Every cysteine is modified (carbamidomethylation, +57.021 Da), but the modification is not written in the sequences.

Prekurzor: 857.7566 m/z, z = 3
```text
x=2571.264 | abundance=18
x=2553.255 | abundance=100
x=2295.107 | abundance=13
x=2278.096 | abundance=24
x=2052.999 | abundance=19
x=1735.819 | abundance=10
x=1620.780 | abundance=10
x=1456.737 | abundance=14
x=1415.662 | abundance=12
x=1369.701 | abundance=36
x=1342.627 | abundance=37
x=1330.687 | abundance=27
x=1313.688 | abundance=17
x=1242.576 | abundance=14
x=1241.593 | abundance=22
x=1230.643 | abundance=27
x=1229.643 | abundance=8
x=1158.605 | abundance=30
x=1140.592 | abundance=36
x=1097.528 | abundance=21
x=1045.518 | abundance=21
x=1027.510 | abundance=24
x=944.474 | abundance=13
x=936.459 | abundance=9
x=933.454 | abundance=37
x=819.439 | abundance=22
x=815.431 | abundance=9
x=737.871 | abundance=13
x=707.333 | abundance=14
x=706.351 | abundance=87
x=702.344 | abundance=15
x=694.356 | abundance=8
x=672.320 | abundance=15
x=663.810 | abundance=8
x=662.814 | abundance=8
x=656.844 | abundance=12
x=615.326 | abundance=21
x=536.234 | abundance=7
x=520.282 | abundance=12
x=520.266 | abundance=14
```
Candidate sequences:
#1 YLGPN(deam)GVLQ(deam)TLATGSYDIWANTSK [high]
PTMs: deamidation on N5 and deamidation on Q9 | Molecular formula: C116H175N27O39 | Monoisotopic mass: 2570.2540 Da | Mass error: -2.4 ppm | Matched intensity: 62% | Backbone bonds with an ion: 12 of 23 | Precursor neutral mass: 2570.248 Da | Residues the ladder does not order: Y1-L2, G3-V7, G14-S15, Y16-D17, A20-K24
Explained peaks: y5 (520.266) | y6 (706.351) | y7 (819.439) | y9 (1097.528) | y11 (1241.593) | y12 (1342.627) | y13^2 (707.333) | y22 (2295.107) | b7 (702.344) | b8 (815.431) | b9 (944.474) | b10 (1045.518) | b11 (1158.605) | b12 (1229.643) | b13 (1330.687) | y12-H2O^2 (662.814) | y22-NH3 (2278.096) | b10-H2O (1027.510) | b11-H2O (1140.592) | b14-H2O (1369.701) | b15-H2O (1456.737) | b16-NH3 (1620.780) | b17-NH3 (1735.819) | p (2571.264)

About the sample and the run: Sample: Chryseobacterium nematophagum. Recorded for this sample: material: culture supernatant (secreted proteins); genotype: wild type; time: overnight culture; extract: TCA precipitation. Proteolysis: trypsin. Instrument: timsTOF HT.